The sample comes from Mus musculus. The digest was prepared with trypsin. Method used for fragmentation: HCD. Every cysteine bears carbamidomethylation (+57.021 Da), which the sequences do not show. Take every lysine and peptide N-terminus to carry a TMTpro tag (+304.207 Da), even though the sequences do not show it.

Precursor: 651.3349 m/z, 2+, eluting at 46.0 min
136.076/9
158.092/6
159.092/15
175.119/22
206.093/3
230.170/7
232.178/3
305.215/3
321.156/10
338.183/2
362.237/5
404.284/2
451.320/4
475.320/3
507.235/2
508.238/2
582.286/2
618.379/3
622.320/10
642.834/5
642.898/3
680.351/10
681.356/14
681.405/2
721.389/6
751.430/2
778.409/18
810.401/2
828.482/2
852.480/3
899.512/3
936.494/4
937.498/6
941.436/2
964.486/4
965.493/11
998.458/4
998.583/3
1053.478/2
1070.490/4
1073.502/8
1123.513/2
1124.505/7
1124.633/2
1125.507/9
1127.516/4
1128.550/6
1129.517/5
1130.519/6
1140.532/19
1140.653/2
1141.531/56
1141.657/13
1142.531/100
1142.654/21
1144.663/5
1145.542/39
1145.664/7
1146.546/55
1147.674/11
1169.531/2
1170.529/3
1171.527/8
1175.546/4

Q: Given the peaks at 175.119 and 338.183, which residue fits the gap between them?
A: The residue mass of tyrosine (Y) is 163.063, which matches the gap of 163.064.

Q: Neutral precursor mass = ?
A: 1300.655 Da, calculated as (m/z − 1.00728) × 2.

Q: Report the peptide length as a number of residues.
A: It contains 8 residues.

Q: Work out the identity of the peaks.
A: 175.119 [y1 +R], 338.183 [y2 +Y], 680.351 [y5 +VGW], 362.237 [b1 +G], 622.320 [b3 +ME], 721.389 [b4 +V], 778.409 [b5 +G], 964.486 [b6 +W], 158.092 [y1-NH3], 321.156 [y2-NH3], 507.235 [y3-NH3], 936.494 [a6], 136.076 [imm(Y)], 159.092 [imm(W)], 305.215 [cleaved tag]

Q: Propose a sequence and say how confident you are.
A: GMEVGWYR, probability 0.99

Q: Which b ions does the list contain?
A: b1, b3, b4, b5 and b6.

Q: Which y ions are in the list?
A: y1, y2 and y5.